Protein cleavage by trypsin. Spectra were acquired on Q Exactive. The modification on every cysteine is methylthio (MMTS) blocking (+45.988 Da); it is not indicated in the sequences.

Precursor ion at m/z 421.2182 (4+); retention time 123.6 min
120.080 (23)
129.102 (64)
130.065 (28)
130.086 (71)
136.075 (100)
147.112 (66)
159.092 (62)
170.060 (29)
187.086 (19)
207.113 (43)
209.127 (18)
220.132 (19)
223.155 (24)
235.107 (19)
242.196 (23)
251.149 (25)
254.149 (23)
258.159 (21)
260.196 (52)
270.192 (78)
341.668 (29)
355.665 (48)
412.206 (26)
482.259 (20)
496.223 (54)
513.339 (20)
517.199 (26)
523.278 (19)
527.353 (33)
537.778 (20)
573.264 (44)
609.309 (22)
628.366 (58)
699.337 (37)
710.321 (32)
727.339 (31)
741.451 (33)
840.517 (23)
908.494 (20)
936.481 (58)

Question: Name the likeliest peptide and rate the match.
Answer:
#1 RLPCGHILHLSCLK, probability 0.99

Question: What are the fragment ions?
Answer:
ion	m/z
y1-H2O	129.102
y1-NH3	130.086
y1	147.112
a2	242.196
y2	260.196
b2	270.192
b6 2+	355.665
b7 2+	412.206
y4	496.223
b5	573.264
y5	609.309
b6	710.321
a8	908.494
b8	936.481

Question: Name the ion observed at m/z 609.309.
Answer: Peak m/z 609.309 -> y5: the last 5 residues (LSCLK), charge 1+.

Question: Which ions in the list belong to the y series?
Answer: y1, y2, y4 and y5.

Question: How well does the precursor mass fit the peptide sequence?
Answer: The deviation from the calculated m/z of 421.2185 is -0.7 ppm.

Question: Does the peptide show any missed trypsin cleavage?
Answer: Yes; the enzyme missed 1, after R1.